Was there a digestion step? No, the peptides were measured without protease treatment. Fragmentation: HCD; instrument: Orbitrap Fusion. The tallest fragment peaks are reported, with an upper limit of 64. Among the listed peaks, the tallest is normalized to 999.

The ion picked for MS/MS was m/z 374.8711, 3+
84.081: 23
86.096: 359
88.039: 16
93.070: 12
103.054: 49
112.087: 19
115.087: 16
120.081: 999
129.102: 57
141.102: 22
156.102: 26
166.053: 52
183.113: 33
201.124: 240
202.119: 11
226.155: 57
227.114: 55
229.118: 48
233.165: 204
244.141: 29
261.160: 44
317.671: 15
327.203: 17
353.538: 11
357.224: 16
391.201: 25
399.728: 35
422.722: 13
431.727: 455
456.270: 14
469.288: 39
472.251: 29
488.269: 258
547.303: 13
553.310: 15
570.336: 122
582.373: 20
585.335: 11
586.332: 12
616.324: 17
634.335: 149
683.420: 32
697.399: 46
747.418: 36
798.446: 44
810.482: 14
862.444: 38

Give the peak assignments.
166.053 (y1), 391.201 (y3), 547.303 (y4), 634.335 (y5), 317.671 (y5^2+), 747.418 (y6), 862.444 (y7), 431.727 (y7^2+), 488.269 (y8^2+), 261.160 (b2), 327.203 (y3-CH4SO), 570.336 (y5-CH4SO), 616.324 (y5-H2O), 683.420 (y6-CH4SO), 798.446 (y7-CH4SO), 399.728 (y7-CH4SO^2+), 422.722 (y7-H2O^2+), 456.270 (y8-CH4SO^2+), 233.165 (a2), 353.538 (precursor-CH4SO^3+), 183.113 (int(IS-H2O)), 201.124 (int(IS)), 226.155 (int(PK)), 229.118 (int(LD)), 244.141 (int(SR)), 357.224 (int(ISR)), 469.288 (int(SRPK)), 472.251 (int(DISR)), 84.081 (Imm-K-NH3), 86.096 (Imm-L/I), 88.039 (Imm-D), 112.087 (Imm-R-NH3), 120.081 (Imm-F)

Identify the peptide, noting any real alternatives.
FLDISRPKM[+15.9949], 99%

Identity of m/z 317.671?
The ion y5^2+ gives the peak at m/z 317.671; it corresponds to the last 5 residues (SRPKM), charge 2+.

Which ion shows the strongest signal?
The annotation at m/z 120.081 is Imm-F, which stands for the immonium ion of phenylalanine.